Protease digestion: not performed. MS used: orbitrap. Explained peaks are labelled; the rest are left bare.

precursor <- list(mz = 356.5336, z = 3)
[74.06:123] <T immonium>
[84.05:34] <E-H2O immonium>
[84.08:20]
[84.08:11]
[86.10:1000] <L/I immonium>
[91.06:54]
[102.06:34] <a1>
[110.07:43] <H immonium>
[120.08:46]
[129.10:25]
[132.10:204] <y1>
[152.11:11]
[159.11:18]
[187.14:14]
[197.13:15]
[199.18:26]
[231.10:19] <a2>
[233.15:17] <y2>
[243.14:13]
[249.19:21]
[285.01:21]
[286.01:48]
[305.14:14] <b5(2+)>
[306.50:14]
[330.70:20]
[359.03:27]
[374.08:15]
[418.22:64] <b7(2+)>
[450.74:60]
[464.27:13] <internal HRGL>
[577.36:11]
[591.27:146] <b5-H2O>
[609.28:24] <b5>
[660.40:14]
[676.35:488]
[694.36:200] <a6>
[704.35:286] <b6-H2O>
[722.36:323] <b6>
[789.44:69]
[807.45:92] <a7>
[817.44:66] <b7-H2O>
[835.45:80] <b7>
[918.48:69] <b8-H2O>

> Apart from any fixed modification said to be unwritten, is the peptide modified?
None.

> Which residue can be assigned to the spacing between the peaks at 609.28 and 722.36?
The interval measures 113.08 and matches leucine or isoleucine (L/I), residue mass 113.08.

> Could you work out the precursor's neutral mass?
1066.579 Da; that is (m/z − 1.00728) times 3.

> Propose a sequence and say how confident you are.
{"EEHRGLLTI": 0.98}